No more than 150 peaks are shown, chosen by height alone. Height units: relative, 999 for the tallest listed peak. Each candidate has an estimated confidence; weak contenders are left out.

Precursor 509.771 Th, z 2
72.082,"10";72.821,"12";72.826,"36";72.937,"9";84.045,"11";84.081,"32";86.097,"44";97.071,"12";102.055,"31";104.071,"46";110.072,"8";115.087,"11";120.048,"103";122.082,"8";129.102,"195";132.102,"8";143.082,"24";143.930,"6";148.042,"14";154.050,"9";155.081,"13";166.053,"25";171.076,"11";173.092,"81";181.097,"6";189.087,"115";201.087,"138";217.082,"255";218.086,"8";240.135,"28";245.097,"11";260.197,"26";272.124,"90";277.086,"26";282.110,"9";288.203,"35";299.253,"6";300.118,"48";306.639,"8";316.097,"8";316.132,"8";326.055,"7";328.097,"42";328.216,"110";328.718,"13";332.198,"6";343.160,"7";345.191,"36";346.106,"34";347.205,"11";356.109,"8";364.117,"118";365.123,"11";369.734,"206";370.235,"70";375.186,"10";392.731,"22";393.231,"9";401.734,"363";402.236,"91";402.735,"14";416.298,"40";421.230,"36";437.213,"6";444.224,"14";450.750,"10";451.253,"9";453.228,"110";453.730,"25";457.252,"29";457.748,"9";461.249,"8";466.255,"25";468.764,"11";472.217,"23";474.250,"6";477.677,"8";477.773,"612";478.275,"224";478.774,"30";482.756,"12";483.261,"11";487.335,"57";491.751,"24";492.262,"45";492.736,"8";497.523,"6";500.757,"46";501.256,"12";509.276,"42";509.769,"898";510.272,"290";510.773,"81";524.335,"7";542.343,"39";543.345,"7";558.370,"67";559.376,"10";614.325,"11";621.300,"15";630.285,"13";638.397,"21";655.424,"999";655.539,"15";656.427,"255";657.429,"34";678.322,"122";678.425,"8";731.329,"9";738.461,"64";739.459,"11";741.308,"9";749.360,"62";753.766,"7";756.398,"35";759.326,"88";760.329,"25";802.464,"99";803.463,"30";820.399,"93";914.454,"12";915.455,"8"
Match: SEM(ox)PAAKRL
Estimated probability: 0.99
Mods: oxidation on M3
Chemical formula: C42H75N13O14S
Calculated monoisotopic mass: 1017.5277 Da
Bond coverage: 8 of 8
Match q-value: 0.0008
From protein: General transcription factor IIF subunit 1 (GTF2F1, P35269)
Residues: 415-423
Protein's organism: Homo sapiens
Neutral mass: 1017.527 Da
Identified fragments:
655.42	y6
509.77	precursor^2
477.77	precursor-CH4SO^2
401.73	y7^2
510.27	precursor^2+i
656.43	y6+i
217.08	b2
478.28	precursor-CH4SO^2+i
369.73	y7-CH4SO^2
364.12	b3
189.09	a2
328.22	y6^2
802.46	y7
402.24	y7^2+i
510.77	precursor^2+2i
370.24	y7-CH4SO^2+i
558.37	y5
738.46	y7-CH4SO
487.34	y4
300.12	b3-CH4SO
86.10	immonium L/I
416.30	y3
288.20	y2
657.43	y6+2i
346.11	b3-H2O
84.08	immonium K-NH3
102.06	immonium E
803.46	y7+i
478.77	precursor-CH4SO^2+2i
457.25	y8-H2O^2
240.14	PAA internal
277.09	EM(ox) internal
466.26	y8^2
143.08	AA internal
638.40	y6-NH3
444.22	b8^2
402.74	y7^2+2i
328.72	y6^2+i
115.09	AA-CO internal
365.12	b3+i
245.10	M(ox)P internal
739.46	y7-CH4SO+i
84.05	immonium E-H2O
559.38	y5+i
218.09	b2+i
132.10	y1
316.13	M(ox)PA internal

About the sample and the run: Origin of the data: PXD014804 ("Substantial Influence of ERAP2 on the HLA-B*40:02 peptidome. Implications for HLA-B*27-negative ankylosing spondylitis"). The sample is from Homo sapiens. Sample details: strain: HMy2.C1R transfected with HLA-B*40:02; material: B lymphoblastoid cells; extract: HLA class I-bound peptides (W6/32 immunoaffinity, acid elution). Enzyme: none (no digestion step). Spectra were acquired by HCD fragmentation; the instrument was Q Exactive.